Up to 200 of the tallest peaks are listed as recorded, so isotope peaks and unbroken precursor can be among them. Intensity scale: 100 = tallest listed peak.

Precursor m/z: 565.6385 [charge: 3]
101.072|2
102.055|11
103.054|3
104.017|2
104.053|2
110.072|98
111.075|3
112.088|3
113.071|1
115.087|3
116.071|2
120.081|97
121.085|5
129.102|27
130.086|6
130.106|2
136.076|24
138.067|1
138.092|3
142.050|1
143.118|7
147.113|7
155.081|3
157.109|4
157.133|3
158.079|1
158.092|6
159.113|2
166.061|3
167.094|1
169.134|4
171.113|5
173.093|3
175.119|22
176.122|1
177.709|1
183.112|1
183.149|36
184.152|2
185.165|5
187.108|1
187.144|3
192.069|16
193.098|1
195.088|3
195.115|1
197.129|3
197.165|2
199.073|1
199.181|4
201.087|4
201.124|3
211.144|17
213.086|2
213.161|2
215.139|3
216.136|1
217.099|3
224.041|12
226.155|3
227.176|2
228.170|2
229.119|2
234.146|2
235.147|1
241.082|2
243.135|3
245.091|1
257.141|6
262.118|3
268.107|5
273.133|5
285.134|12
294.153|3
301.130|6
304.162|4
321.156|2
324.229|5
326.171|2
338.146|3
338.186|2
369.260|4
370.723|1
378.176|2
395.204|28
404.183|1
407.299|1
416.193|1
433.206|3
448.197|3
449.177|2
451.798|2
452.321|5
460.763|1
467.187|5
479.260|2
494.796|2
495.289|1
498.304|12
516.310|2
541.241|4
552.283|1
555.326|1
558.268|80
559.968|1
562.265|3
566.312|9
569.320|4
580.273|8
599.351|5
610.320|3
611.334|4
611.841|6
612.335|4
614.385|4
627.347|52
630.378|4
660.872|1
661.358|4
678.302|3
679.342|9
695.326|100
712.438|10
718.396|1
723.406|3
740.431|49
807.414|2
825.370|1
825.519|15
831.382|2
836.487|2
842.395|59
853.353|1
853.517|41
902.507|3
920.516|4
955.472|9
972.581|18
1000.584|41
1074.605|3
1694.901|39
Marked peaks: 102.055 -> E immonium | 110.072 -> H immonium | 111.075 -> H immonium isotope | 112.088 -> R-NH3 immonium | 120.081 -> F immonium | 121.085 -> F immonium isotope | 136.076 -> Y immonium | 157.109 -> y(1)-H2O | 158.092 -> y(1)-NH3 | 175.119 -> y(1) | 176.122 -> y(1) isotope | 185.165 -> int IV-CO | 199.181 -> int LL-CO | 201.124 -> int VE-CO | 213.161 -> int IV | 215.139 -> int EL-CO | 227.176 -> int LL | 229.119 -> int VE | 243.135 -> int EL | 257.141 -> int FH-CO | 273.133 -> int HY-CO | 285.134 -> int FH | 301.130 -> int HY | 321.156 -> y(2)-NH3 | 338.186 -> y(2) | 369.260 -> b(3) | 370.723 -> b(6) 2+ | 378.176 -> y(3)-NH3 | 395.204 -> y(3) | 448.197 -> int FHY | 498.304 -> b(4) | 541.241 -> y(4)-NH3 | 558.268 -> y(4) | 559.968 -> parent-NH3 3+ | 569.320 -> b(9) 2+ | 599.351 -> a(5) | 610.320 -> b(5)-NH3 | 627.347 -> b(5) | 678.302 -> y(5)-NH3 | 695.326 -> y(5) | 712.438 -> a(6) | 723.406 -> b(6)-NH3 | 740.431 -> b(6) | 825.370 -> y(6)-NH3 | 825.519 -> a(7) | 836.487 -> b(7)-NH3 | 842.395 -> y(6) | 853.517 -> b(7) | 955.472 -> y(7) | 1000.584 -> b(8) | 1694.901 -> parent
Candidates, best first:
- RIVEELLFHYGYR (confidence 0.99)
Calculated mass: 1693.8940 Da
Explained intensity: 72%
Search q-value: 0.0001
Protein's organism: Bacillus subtilis
Order not shown by the fragments: R1-V3

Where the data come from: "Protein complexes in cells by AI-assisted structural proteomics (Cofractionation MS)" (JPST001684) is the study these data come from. The biological material was derived from Bacillus subtilis subsp. subtilis str. 168. Experimental condition: strain: 168. enzyme=trypsin. Instrument | Q Exactive.